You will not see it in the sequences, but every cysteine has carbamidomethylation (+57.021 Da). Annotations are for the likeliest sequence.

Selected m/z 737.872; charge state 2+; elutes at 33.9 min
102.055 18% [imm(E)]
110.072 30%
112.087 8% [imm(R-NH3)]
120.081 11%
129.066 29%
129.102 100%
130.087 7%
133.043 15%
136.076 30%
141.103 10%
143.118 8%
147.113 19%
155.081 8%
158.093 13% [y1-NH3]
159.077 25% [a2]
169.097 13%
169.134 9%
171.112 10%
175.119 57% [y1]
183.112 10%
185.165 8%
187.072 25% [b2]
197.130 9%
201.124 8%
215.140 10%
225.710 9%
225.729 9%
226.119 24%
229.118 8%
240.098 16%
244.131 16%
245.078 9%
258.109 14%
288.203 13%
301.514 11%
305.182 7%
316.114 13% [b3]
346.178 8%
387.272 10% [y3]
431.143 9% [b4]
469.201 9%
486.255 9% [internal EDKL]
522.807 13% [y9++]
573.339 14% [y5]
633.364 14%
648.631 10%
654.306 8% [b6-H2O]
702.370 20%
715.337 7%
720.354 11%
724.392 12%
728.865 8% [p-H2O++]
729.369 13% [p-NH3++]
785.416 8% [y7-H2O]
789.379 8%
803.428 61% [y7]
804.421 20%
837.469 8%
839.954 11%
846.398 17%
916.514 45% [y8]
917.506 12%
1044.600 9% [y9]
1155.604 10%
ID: DAEDKLTEGELVR (99%)
Calculated mass: 1473.7311 Da
Matched intensity: 36%
Bonds covered: 8 of 12
From protein: Putative cytochrome P450 (cyp881, Q70AR9)
Protein positions: 231-243
Organism: Streptomyces peucetius

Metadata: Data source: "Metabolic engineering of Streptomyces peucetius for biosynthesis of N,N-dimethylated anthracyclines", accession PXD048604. The sample analysed here came from Streptomyces peucetius subsp. caesius. The digest was prepared with trypsin. The instrument was Q Exactive HF, and the fragmentation method was HCD.